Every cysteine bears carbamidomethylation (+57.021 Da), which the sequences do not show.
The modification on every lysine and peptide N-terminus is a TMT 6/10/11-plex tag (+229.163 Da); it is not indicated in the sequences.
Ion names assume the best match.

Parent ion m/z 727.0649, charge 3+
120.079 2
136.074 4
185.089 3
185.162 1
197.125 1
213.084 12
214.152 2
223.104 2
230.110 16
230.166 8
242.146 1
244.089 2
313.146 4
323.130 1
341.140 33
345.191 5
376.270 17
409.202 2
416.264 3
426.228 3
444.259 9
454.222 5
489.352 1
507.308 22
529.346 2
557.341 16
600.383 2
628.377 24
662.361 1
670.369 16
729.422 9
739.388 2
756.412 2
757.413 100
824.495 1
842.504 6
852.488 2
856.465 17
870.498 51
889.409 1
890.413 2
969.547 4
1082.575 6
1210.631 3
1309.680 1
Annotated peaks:
757.413  b(5)
870.498  b(6)
341.140  internal PDQ
628.377  b(4)
507.308  y(2)
856.465  y(5)
376.270  y(1)
557.341  b(3)
670.369  y(3)
213.084  internal PD
729.422  a(5)
444.259  b(2)
230.166  intact tag
842.504  a(6)
1082.575  b(8)
454.222  internal IPDQ
345.191  b(1)
136.074  imm. Y
969.547  y(6)
185.089  internal PD-CO
416.264  a(2)
1210.631  b(9)
529.346  a(3)
852.488  b(6)-H2O
600.383  a(4)
244.089  internal DQ
739.388  y(4)-H2O
214.152  internal QL-CO
242.146  internal QL
1309.680  y(9)
Candidate peptides:
#1 DVLAEIPDQLVSYMK, near certain
Modified residues: only the fixed ones
Formula: C93[13C]8H165N19[15N]2O29S
Calculated mass: 2178.2012 Da
Bond coverage: 12 of 14
Protein match: Copine-5 (Cpne5, Q8JZW4)
Location: 545-559

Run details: Source species: Mus musculus. Sample details: run type: fraction series; material: striatum; mixed conditions: vehicle + L-dopa and sitagliptin + L-dopa; fraction: fraction 07. The peptides result from digestion with trypsin. Precursors were fragmented using HCD; instrument: Orbitrap Exploris 240.